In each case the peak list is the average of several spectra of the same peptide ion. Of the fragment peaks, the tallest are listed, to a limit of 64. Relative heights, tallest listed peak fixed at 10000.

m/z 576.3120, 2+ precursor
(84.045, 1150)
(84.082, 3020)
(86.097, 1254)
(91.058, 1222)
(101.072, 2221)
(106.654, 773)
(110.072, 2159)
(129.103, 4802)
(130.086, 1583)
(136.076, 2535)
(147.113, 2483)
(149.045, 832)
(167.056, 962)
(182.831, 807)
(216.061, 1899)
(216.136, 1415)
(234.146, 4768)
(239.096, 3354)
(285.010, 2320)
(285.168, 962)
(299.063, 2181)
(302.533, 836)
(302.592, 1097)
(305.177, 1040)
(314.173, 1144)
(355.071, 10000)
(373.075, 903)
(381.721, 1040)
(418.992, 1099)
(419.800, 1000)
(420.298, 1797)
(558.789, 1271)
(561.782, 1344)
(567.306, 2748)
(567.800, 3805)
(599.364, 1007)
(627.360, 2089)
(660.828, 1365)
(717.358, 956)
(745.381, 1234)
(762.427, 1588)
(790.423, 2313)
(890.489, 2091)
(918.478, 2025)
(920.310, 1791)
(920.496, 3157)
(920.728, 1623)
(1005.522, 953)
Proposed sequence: QRLTQYQSK
Conf.: confident, 99%
Calculated monoisotopic mass: 1150.6095 Da | Bond coverage: 5 of 8 | From protein: Phosphoserine phosphatase (serB, P0AGB0) | Position in protein: 50-58 | Protein's organism: Escherichia coli | Residues the ladder does not order: Q1-R2, L3-Q5
Labelled peaks:
(84.045, 1150) = Imm-Q-NH3
(84.082, 3020) = Imm-K-NH3
(86.097, 1254) = Imm-L/I
(91.058, 1222) = n/a
(101.072, 2221) = a1+
(106.654, 773) = n/a
(110.072, 2159) = n/a
(129.103, 4802) = y1-H2O+
(130.086, 1583) = y1-NH3+
(136.076, 2535) = Imm-Y
(147.113, 2483) = y1+
(149.045, 832) = n/a
(167.056, 962) = n/a
(182.831, 807) = n/a
(216.061, 1899) = n/a
(216.136, 1415) = y2-H2O+
(234.146, 4768) = y2+
(239.096, 3354) = n/a
(285.010, 2320) = n/a
(285.168, 962) = b2+
(299.063, 2181) = n/a
(302.533, 836) = n/a
(302.592, 1097) = n/a
(305.177, 1040) = b5-H2O++
(314.173, 1144) = n/a
(355.071, 10000) = n/a
(373.075, 903) = n/a
(381.721, 1040) = n/a
(418.992, 1099) = n/a
(419.800, 1000) = n/a
(420.298, 1797) = n/a
(558.789, 1271) = n/a
(561.782, 1344) = n/a
(567.306, 2748) = p-H2O++
(567.800, 3805) = p-NH3++
(599.364, 1007) = a5+
(627.360, 2089) = b5+
(660.828, 1365) = n/a
(717.358, 956) = n/a
(745.381, 1234) = n/a
(762.427, 1588) = a6+
(790.423, 2313) = b6+
(890.489, 2091) = a7+
(918.478, 2025) = b7+
(920.310, 1791) = n/a
(920.496, 3157) = n/a
(920.728, 1623) = n/a
(1005.522, 953) = b8+

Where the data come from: Origin (species): Escherichia coli. Fragmentation technique: HCD.